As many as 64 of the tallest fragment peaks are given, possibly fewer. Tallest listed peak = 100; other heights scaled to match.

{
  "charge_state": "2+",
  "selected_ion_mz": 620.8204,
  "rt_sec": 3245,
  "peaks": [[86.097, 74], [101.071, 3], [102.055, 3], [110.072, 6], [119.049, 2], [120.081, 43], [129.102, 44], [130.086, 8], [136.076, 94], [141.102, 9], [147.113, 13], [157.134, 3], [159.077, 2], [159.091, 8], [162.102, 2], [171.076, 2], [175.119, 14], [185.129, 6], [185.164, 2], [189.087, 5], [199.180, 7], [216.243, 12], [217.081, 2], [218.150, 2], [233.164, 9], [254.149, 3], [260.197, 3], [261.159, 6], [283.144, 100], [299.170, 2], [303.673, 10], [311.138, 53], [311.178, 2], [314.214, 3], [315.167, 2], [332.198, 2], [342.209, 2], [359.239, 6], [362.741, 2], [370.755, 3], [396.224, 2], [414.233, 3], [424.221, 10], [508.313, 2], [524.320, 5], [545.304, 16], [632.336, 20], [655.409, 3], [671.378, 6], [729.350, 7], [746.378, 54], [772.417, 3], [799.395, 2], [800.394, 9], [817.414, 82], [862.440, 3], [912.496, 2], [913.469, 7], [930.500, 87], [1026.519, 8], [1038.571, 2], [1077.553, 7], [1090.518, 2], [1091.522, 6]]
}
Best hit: YFLANSGELAR (prob. 0.99)
Mods: none; Chemical formula: C56H85N15O17; Error: +1.2 ppm; Explained intensity: 77%; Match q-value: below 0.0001; Source protein: Glucosyltransferase-S (gtfD, P49331); Taxon: Streptococcus mutans; Residues the ladder does not order: Y1-F2, G7-E8, L9-A10
Labelled peaks: 175.119 y1 | 359.239 y3 | 545.304 y5 | 632.336 y6 | 746.378 y7 | 817.414 y8 | 930.500 y9 | 311.138 b2 | 424.221 b3 | 729.350 y7-NH3 | 800.394 y8-NH3 | 912.496 y9-H2O | 913.469 y9-NH3 | 283.144 a2 | 396.224 a3 | 157.134 int. LA-CO | 185.129 int. LA | 233.164 int. FL-CO | 261.159 int. FL | 299.170 int. LAN | 332.198 int. FLA | 86.097 immonium L/I | 102.055 immonium E | 120.081 immonium F | 136.076 immonium Y

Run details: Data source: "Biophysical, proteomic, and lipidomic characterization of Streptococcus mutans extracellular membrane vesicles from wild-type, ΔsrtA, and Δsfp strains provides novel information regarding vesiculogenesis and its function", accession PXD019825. In terms of species, the sample is from Streptococcus mutans serotype C. Recorded for this sample: material: cytoplasmic membrane; medium: Terleckyj defined medium; genotype: wild type. Proteins were proteolysed with trypsin. Data were collected on Q Exactive HF.